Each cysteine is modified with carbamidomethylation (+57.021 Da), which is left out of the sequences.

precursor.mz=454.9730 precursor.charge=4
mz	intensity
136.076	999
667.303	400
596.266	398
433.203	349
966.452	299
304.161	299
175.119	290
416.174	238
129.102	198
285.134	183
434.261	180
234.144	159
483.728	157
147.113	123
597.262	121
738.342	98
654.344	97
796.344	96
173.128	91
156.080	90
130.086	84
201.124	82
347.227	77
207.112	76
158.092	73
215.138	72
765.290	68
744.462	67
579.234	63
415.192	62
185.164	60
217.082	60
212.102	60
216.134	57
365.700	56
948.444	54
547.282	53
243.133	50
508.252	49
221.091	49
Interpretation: [Acetyl]-KHEAIETDIAAYEER, 50%
Fragment assignments: immonium Y 136.076 | y1-NH3 158.092 | y1 175.119 | internal IE-CO 215.138 | internal TD 217.082 | internal IE 243.133 | y2 304.161 | y3-H2O 415.192 | y3-NH3 416.174 | y3 433.203 | b8++ 483.728 | b4 508.252 | y4-NH3 579.234 | y4 596.266 | y5 667.303 | y6 738.342 | b8-H2O 948.444 | b8 966.452

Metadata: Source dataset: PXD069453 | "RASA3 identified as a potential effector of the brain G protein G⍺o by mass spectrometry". The sample is from Mus musculus. Sample details: material: whole brain lysate immunoprecipitate; treatment: control IgG IP; extract: gel plug in-gel tryptic digest. Proteins were digested with trypsin. The mass spectrometer used was Q Exactive Plus, with HCD as the fragmentation method.